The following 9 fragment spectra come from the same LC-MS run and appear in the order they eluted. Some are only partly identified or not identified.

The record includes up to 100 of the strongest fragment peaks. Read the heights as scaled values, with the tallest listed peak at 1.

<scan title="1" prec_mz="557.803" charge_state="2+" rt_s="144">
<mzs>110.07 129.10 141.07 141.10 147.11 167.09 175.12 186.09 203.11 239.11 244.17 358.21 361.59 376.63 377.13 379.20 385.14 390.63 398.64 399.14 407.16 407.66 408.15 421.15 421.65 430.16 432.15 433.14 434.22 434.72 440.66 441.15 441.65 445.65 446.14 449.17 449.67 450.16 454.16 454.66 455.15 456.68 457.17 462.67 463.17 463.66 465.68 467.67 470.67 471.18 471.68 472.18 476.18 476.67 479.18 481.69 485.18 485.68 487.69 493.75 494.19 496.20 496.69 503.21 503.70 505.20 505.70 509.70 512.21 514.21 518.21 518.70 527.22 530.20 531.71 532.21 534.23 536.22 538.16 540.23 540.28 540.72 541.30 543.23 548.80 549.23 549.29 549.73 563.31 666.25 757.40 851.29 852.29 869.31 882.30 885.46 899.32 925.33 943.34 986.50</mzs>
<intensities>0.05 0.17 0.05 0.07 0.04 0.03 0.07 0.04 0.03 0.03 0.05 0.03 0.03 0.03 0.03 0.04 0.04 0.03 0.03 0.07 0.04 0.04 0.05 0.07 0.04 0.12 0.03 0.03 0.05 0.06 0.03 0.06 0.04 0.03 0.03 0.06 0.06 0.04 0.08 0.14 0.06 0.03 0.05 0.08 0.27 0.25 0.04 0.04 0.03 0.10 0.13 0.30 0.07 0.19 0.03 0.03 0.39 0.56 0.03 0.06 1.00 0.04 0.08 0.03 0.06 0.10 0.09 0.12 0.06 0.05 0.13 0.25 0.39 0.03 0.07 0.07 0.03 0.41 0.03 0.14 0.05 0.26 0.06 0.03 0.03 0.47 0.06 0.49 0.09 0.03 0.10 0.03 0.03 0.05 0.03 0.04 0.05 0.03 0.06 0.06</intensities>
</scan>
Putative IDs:
1. KTQH(cam)STLSR - low, 40%
2. none of these - low, 60%
Fragment annotation:
  110.07 imm H
  175.12 y(1)
  358.21 b(3)
  379.20 y(6)(2+)
  434.22 y(7)-18(2+)
  434.72 y(7)-17(2+)
  493.75 y(8)(2+)
  548.80 precursor-18(2+)
  549.29 precursor-17(2+)
  563.31 y(5)
  757.40 y(6)
  885.46 y(7)
  986.50 y(8)

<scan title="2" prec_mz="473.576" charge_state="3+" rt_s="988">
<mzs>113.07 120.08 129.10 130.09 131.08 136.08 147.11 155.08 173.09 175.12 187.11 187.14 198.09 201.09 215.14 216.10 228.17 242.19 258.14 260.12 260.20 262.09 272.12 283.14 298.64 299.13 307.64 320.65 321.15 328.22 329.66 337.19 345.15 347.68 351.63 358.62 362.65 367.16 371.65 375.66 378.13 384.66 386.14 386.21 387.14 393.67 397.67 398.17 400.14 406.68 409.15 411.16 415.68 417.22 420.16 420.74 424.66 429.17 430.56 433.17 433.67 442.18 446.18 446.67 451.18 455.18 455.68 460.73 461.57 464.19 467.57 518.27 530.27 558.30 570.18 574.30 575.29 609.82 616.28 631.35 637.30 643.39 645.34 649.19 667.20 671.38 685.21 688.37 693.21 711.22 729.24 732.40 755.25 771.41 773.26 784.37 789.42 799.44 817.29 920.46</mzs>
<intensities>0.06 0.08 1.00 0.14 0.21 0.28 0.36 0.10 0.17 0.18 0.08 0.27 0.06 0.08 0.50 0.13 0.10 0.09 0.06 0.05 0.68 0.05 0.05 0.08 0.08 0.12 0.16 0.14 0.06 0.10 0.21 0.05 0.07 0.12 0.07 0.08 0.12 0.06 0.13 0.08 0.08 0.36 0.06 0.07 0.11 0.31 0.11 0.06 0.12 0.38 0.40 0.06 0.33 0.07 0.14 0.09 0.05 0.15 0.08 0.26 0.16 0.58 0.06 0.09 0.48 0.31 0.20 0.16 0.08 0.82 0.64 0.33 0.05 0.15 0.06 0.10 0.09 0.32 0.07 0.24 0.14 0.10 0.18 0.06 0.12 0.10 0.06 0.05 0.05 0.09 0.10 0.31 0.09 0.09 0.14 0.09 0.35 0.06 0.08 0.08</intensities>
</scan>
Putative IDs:
1. EAAARPEEH(cam)PVR - very low, 35%
2. none of these - medium, 65%
Fragment annotation:
  173.09 a(2)
  175.12 y(1)
  201.09 b(2)
  272.12 b(3)
  347.68 y(5)(2+)
  430.56 y(11)(3+)
  460.73 y(7)(2+)
  467.57 precursor-18(3+)
  530.27 y(8)-17(2+)
  574.30 y(9)(2+)
  609.82 y(10)(2+)
  645.34 y(11)(2+)
  920.46 y(7)

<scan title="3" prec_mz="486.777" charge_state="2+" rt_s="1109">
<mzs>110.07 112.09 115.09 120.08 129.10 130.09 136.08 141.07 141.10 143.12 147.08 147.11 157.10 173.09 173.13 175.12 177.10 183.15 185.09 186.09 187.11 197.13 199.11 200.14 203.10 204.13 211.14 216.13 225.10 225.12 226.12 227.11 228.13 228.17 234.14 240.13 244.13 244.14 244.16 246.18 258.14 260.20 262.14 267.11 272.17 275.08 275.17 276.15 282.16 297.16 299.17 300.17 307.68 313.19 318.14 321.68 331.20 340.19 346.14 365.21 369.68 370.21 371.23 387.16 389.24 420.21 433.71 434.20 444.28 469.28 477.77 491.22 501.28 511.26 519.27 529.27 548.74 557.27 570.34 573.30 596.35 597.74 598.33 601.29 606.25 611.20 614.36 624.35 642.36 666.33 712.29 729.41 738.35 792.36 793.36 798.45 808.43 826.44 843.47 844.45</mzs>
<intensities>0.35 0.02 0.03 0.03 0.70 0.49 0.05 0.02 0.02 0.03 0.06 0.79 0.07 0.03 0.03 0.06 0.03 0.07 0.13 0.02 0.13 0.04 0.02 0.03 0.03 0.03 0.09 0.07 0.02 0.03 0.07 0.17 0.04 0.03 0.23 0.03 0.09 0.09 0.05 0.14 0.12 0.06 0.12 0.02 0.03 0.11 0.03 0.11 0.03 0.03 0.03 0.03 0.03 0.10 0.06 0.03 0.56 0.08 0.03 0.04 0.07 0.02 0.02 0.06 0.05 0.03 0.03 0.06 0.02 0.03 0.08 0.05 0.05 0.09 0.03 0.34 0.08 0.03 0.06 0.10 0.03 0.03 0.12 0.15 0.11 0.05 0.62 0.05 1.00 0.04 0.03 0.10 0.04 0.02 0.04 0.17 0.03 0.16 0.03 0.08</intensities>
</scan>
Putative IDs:
1. SRPSTLPSK - high, 98%
Fragment annotation:
  112.09 imm R-17
  129.10 y(1)-18
  130.09 y(1)-17
  147.11 y(1)
  157.10 int PS-28
  183.15 int LP-28
  185.09 int PS
  211.14 int LP
  216.13 y(2)-18
  227.11 b(2)-17
  234.14 y(2)
  244.14 b(2)
  313.19 y(3)-18
  321.68 b(6)(2+)
  331.20 y(3)
  365.21 y(7)(2+)
  370.21 b(7)(2+)
  444.28 y(4)
  477.77 precursor-18(2+)
  501.28 a(5)
  511.26 b(5)-18
  529.27 b(5)
  614.36 a(6)
  624.35 b(6)-18
  642.36 b(6)
  729.41 y(7)
  798.45 a(8)
  808.43 b(8)-18
  826.44 b(8)

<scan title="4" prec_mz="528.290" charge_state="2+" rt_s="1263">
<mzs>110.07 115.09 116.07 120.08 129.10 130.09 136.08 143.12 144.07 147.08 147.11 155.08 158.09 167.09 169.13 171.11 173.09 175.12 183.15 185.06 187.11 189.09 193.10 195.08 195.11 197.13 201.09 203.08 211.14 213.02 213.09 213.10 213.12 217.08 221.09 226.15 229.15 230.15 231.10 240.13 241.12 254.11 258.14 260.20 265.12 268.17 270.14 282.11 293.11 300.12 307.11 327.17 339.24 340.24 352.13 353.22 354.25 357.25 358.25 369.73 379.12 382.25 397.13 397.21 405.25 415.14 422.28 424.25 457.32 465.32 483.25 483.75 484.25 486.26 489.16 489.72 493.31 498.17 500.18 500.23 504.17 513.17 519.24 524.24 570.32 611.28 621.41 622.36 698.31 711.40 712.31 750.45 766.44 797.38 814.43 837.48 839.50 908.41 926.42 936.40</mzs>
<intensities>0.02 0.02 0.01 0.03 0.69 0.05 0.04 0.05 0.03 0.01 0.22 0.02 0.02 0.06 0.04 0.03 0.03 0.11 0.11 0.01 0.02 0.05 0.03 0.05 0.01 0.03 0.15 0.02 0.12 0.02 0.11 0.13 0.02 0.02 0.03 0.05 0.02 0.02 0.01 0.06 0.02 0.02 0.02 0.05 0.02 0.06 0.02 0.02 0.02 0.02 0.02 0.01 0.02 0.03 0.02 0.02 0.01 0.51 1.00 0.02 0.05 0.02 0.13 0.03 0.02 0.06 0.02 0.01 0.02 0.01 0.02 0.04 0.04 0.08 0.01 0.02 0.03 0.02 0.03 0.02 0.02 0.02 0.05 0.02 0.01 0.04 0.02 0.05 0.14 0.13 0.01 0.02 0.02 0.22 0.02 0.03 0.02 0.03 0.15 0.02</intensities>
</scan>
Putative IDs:
1. DTKPKPVAEA - medium, 65%
2. none of these - very low, 35%
Fragment annotation:
  189.09 a(2)
  201.09 y(2)-18
  217.08 b(2)
  327.17 b(3)-18
  486.26 y(5)
  570.32 b(5)
  711.40 y(7)
  766.44 b(7)
  837.48 b(8)
  839.50 y(8)

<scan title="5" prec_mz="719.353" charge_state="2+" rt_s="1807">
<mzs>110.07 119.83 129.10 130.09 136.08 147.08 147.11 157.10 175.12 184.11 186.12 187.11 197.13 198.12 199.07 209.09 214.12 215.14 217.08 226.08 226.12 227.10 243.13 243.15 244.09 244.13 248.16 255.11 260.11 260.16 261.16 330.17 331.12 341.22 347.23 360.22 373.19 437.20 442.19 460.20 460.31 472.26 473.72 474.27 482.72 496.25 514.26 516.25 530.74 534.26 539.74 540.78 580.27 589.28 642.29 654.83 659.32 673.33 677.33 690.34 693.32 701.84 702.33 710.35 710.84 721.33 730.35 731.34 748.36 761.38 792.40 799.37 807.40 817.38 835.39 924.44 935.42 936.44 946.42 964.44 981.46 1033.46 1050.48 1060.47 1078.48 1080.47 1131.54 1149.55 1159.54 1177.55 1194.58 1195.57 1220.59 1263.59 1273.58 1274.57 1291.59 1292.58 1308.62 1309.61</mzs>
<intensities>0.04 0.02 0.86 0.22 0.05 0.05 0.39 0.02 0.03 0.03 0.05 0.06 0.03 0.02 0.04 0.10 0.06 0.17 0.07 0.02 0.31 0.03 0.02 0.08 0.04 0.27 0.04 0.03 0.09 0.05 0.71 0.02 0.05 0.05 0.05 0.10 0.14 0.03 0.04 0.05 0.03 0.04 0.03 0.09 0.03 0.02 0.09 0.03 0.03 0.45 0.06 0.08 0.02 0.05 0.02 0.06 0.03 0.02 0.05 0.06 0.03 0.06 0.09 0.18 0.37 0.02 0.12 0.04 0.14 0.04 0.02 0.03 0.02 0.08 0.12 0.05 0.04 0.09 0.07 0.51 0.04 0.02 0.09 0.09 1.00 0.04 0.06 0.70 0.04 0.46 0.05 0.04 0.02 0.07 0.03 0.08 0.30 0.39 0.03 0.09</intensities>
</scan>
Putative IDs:
1. EIDRYASENVNK - high, 99%
Fragment annotation:
  129.10 y(1)-18
  130.09 y(1)-17
  136.08 imm Y
  147.11 y(1)
  186.12 int NV-28
  199.07 int SE-18
  214.12 int NV
  215.14 a(2)
  217.08 int SE
  226.08 int EN-18
  243.13 b(2)
  243.15 y(2)-18
  244.09 int EN
  244.13 y(2)-17
  261.16 y(2)
  330.17 a(3)
  331.12 int SEN
  360.22 y(3)
  473.72 b(8)-18(2+)
  474.27 y(4)
  482.72 b(8)(2+)
  496.25 b(4)-18
  514.26 b(4)
  530.74 b(9)-18(2+)
  539.74 b(9)(2+)
  540.78 y(9)(2+)
  580.27 b(10)-18(2+)
  589.28 b(10)(2+)
  654.83 y(11)(2+)
  659.32 b(5)-18
  677.33 b(5)
  690.34 y(6)
  710.35 precursor-18(2+)
  710.84 precursor-17(2+)
  730.35 b(6)-18
  748.36 b(6)
  761.38 y(7)
  807.40 a(7)
  817.38 b(7)-18
  835.39 b(7)
  924.44 y(8)
  936.44 a(8)
  946.42 b(8)-18
  964.44 b(8)
  1050.48 a(9)
  1060.47 b(9)-18
  1078.48 b(9)
  1149.55 a(10)
  1159.54 b(10)-18
  1177.55 b(10)
  1195.57 y(10)
  1263.59 a(11)
  1273.58 b(11)-18
  1274.57 b(11)-17
  1291.59 b(11)

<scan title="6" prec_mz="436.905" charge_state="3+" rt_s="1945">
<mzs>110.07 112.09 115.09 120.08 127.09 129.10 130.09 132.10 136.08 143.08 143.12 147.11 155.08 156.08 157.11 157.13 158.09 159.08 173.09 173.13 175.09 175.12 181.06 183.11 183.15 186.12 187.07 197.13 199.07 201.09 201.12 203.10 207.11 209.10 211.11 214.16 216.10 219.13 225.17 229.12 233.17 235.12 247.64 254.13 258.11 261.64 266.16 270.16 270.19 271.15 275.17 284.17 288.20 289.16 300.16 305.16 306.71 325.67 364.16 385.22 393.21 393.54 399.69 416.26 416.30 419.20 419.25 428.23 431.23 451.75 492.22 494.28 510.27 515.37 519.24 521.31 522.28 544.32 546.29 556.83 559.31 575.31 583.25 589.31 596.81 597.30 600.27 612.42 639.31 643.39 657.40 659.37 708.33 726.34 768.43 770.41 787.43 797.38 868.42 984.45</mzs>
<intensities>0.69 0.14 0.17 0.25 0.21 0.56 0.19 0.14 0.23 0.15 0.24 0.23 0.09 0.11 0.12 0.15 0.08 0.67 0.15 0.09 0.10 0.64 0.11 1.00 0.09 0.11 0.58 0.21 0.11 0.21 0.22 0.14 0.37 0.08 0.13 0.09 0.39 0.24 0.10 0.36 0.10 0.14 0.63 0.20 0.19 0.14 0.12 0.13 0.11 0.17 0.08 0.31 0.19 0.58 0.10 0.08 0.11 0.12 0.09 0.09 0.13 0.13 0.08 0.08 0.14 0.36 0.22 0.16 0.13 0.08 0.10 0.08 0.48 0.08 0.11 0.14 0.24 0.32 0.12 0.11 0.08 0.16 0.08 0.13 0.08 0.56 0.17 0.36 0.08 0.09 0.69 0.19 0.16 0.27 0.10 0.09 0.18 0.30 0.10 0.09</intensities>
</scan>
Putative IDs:
1. RDLHQLEELR - fairly high, 85%
2. none of these - very low, 15%
Fragment annotation:
  110.07 imm H
  112.09 imm R-17
  157.11 y(1)-18
  158.09 y(1)-17
  175.12 y(1)
  254.13 b(2)-18
  261.64 b(4)(2+)
  270.19 y(2)-18
  288.20 y(2)
  325.67 b(5)(2+)
  385.22 b(3)
  431.23 precursor-17(3+)
  494.28 a(4)
  522.28 b(4)
  546.29 y(4)
  659.37 y(5)
  770.41 y(6)-17
  787.43 y(6)

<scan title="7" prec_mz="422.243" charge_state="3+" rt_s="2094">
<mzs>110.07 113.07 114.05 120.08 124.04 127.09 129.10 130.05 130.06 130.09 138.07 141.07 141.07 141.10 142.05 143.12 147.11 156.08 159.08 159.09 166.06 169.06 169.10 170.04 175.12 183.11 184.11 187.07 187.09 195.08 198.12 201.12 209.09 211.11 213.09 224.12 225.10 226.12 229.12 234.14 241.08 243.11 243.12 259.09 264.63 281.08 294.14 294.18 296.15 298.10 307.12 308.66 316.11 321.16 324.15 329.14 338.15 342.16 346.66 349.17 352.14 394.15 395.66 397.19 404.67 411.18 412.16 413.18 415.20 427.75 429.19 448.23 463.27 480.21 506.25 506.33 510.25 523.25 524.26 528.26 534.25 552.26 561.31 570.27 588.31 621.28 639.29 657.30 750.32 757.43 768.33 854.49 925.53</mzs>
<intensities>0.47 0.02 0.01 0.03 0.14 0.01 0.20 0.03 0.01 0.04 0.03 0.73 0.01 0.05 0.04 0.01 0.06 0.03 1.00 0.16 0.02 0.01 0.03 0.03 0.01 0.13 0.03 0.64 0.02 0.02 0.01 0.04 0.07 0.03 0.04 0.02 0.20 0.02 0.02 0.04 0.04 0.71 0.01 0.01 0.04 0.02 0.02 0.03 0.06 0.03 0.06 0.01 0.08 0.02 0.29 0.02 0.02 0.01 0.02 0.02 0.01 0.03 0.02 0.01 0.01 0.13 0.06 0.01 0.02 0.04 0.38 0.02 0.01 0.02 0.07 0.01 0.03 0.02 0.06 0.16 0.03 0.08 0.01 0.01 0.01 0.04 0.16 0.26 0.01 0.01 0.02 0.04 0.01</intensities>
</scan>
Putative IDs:
1. NKPAPNHVIFK - medium, 65%
2. none of these - very low, 35%
Fragment annotation:
  110.07 imm H
  113.07 b(2)-18(2+)
  120.08 imm F
  129.10 y(1)-18
  130.09 y(1)-17
  147.11 y(1)
  226.12 b(2)-17
  294.18 y(2)
  427.75 y(7)(2+)
  463.27 y(8)(2+)
  506.33 y(4)
  757.43 y(6)
  854.49 y(7)
  925.53 y(8)

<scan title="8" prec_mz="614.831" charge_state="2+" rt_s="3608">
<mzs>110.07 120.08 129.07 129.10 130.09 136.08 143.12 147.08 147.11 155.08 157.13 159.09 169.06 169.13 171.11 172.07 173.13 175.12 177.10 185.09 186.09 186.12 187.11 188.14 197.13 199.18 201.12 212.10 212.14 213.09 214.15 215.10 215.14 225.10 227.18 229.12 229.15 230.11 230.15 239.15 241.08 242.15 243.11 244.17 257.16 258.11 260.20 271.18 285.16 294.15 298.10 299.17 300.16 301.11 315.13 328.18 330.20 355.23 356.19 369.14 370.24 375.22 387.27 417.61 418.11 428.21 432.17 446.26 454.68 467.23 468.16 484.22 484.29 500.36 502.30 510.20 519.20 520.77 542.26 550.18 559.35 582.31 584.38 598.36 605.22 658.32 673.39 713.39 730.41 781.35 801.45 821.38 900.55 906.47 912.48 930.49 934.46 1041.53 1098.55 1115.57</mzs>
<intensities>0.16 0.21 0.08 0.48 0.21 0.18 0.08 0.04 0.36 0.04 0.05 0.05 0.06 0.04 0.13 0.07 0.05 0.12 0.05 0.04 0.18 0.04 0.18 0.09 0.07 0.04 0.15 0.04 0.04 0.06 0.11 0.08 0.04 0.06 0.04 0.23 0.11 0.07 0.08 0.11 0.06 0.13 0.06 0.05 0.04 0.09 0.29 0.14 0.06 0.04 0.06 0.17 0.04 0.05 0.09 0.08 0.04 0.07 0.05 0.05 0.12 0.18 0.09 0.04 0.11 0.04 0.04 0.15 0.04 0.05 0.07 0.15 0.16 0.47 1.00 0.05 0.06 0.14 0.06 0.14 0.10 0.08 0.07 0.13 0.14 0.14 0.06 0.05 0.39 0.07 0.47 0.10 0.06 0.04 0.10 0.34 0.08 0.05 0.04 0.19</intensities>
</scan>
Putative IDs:
1. LGQEAGNLADLK - high, 99%
Fragment annotation:
  129.10 y(1)-18
  130.09 y(1)-17
  143.12 a(2)
  147.11 y(1)
  171.11 b(2)
  243.11 int AGN
  258.11 int EAG
  260.20 y(2)
  271.18 a(3)
  285.16 int GNL
  299.17 b(3)
  300.16 int LAD
  315.13 int GQE
  356.19 int AGNL
  375.22 y(3)
  428.21 b(4)
  446.26 y(4)
  520.77 y(10)-18(2+)
  559.35 y(5)
  673.39 y(6)
  730.41 y(7)
  801.45 y(8)
  912.48 y(9)-18
  930.49 y(9)
  1098.55 y(11)-17
  1115.57 y(11)

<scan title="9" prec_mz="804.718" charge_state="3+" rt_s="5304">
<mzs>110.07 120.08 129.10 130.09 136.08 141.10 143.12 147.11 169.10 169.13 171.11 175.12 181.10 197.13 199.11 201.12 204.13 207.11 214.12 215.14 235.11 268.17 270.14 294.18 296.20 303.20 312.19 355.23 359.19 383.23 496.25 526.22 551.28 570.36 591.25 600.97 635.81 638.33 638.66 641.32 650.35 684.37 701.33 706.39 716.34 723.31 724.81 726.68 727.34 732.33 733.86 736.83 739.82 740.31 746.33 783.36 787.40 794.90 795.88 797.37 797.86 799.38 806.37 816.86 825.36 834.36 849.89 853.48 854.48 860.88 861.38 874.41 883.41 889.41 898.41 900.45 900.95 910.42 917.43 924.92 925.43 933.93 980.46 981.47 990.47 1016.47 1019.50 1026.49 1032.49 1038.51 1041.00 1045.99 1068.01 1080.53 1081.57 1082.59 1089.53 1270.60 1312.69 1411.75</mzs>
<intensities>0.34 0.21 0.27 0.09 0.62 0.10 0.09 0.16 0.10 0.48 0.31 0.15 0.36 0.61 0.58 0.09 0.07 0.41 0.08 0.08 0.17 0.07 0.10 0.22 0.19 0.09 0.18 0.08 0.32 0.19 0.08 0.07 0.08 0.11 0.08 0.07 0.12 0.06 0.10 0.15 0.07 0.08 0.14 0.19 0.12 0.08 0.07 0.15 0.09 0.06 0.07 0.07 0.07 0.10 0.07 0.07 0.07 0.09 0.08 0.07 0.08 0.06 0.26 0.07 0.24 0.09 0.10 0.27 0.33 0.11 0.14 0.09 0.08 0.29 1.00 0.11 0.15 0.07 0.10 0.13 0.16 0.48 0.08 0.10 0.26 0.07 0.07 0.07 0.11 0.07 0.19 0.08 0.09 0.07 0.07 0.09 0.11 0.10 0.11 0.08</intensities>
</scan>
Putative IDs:
1. YAPTIAPSPEDGLEVQPLHPDK with a calcium ion in place of two protons (+37.947 Da); the site is not settled - fairly high, 90%
Fragment annotation:
  110.07 imm H
  129.10 y(1)-18
  130.09 y(1)-17
  136.08 imm Y
  147.11 y(1)
  207.11 a(2)
  235.11 b(2)
  270.14 int APT
  294.18 int PTI-18
  312.19 int PTI
  359.19 y(3)
  383.23 int APTI
  496.25 y(4)
  526.22 int PSPED
  635.81 y(11)(2+)
  706.39 y(6)
  726.68 y(20)(3+)
  797.37 y(14)-18(2+)
  806.37 y(14)(2+)
  849.89 y(15)(2+)
  889.41 y(16)-18(2+)
  898.41 y(16)(2+)
  924.92 y(17)-18(2+)
  925.43 y(17)-18(2+) M+1
  933.93 y(17)(2+)
  981.47 y(18)-18(2+)
  990.47 y(18)(2+)
  1041.00 y(19)(2+)
  1080.53 y(20)-18(2+)
  1089.53 y(20)(2+)
  1270.60 y(11)

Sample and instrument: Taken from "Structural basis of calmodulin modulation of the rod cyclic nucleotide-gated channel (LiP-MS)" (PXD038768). The sample was prepared from Bos taurus. Sample details: material: rod outer segment membranes. Digestion of the proteins employed trypsin. Acquisition details: instrument Orbitrap Exploris 480, fragmentation HCD.